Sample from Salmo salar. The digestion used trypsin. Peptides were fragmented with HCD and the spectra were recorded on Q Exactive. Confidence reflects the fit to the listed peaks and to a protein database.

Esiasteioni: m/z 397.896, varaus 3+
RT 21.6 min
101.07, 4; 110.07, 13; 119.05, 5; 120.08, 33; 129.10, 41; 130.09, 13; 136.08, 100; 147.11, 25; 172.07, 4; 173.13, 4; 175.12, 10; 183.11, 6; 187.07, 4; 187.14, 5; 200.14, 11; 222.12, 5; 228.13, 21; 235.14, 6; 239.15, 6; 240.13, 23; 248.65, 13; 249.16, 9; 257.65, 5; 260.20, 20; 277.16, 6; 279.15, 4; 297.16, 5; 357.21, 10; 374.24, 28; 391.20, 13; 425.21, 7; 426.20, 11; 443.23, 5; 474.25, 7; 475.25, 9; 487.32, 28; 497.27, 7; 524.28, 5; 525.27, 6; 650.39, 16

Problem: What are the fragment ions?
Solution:
m/z 101.07: a1
m/z 120.08: b2-H2O++
m/z 129.10: y1-H2O
m/z 130.09: y1-NH3
m/z 136.08: immonium Y
m/z 147.11: y1
m/z 187.07: GE internal
m/z 200.14: IN-CO internal
m/z 228.13: IN internal
m/z 239.15: b2-H2O
m/z 240.13: b2-NH3
m/z 260.20: y2
m/z 277.16: YI internal
m/z 297.16: b3-NH3
m/z 357.21: y3-NH3
m/z 374.24: y3
m/z 391.20: YIN internal
m/z 425.21: b4-H2O
m/z 426.20: b4-NH3
m/z 443.23: b4
m/z 487.32: y4
m/z 524.28: b5-H2O
m/z 525.27: b5-NH3
m/z 650.39: y5

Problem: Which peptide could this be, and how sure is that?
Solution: QKGEVYINLK
Estimated confidence: confident, 99%
Lower-ranked matches: none in contention